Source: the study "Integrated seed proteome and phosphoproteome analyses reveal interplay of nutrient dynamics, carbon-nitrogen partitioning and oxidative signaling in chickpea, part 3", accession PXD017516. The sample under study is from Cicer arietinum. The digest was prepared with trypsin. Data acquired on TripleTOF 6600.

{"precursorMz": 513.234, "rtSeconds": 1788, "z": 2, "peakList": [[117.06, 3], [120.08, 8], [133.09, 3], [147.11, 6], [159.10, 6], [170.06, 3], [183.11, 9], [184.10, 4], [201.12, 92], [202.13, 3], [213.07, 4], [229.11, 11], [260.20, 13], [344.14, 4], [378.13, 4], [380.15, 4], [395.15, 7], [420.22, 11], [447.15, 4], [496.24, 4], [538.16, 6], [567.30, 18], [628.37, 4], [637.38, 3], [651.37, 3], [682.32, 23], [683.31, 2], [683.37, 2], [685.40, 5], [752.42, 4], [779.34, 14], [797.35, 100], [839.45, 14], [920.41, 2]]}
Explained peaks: y1 +K = 147.11, y2 +L = 260.20, y3 +C(cam) = 420.22, y4 +F = 567.30, y5 +D = 682.32, y6 +D = 797.35, b2 +DL = 229.11, b3 +D = 344.14, y6-18 = 779.34, a2 = 201.12, internal DDF = 378.13, internal DDFC(cam) = 538.16, immonium F = 120.08
Proposed sequence: DLDDFC(cam)LK (99%)
Chemical formula: C44H68N10O16S; Bond coverage: 6 of 7; Measured neutral mass: 1024.453 Da; Residues the ladder does not order: D1-L2